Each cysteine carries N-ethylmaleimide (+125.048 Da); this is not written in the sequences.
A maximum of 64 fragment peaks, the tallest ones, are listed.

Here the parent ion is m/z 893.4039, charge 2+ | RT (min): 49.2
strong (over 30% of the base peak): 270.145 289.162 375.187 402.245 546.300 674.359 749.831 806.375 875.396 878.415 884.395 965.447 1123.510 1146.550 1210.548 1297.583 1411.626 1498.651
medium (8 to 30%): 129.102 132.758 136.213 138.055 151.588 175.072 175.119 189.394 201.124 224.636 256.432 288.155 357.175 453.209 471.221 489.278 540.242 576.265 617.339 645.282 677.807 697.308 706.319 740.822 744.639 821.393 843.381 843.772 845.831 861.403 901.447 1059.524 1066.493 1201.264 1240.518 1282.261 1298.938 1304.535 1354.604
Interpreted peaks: 175.119 is y1 +R, 289.162 is y2 +N, 402.245 is y3 +I, 489.278 is y4 +S, 546.300 is y5 +G, 617.339 is y6 +A, 674.359 is y7 +G, 821.393 is y8 +M(+15.99), 878.415 is y9 +G, 965.447 is y10 +S, 1066.493 is y11 +T, 1123.510 is y12 +G, 1210.548 is y13 +S, 1297.583 is y14 +S, 1354.604 is y15 +G, 677.807 is y15²⁺, 1411.626 is y16 +G, 706.319 is y16²⁺, 1498.651 is y17 +S, 749.831 is y17²⁺, 806.375 is y18²⁺ +L, 175.072 is b2 +SS, 288.155 is b3 +L, 375.187 is b4 +S, 576.265 is b7 +GGS, 1240.518 is b15, 901.447 is y10-CH4SO, 1059.524 is y12-CH4SO, 1146.550 is y13-CH4SO, 697.308 is y16-H2O²⁺, 740.822 is y17-H2O²⁺, 270.145 is b3-H2O, 357.175 is b4-H2O, 471.221 is b6-H2O, 645.282 is b8-H2O, 861.403 is prec-CH4SO²⁺, 884.395 is prec-H2O²⁺, 201.124 is int. SL
Candidate: SSLSGGSSGTSGM(+15.99)GAGSINR
P(correct): 99%
Mods: oxidation on M13
Elemental formula: C67H116N24O31S
Monoisotopic mass: 1784.7959 Da
Backbone bonds with an ion: 18 of 19
Protein: HECT-type E3 ubiquitin transferase (HUWE1, X2JF73)
Position in protein: 555-574
Organism: Drosophila melanogaster
Observed mass: 1784.793 Da

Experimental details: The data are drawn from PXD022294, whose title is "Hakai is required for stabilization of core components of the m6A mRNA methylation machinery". Species of origin: Drosophila melanogaster. Experimental condition: strain: S2R+; material: cells; genotype: control knockdown (lacZ dsRNA). The protease here was trypsin. MS2 spectra: HCD, acquired on Q Exactive Plus.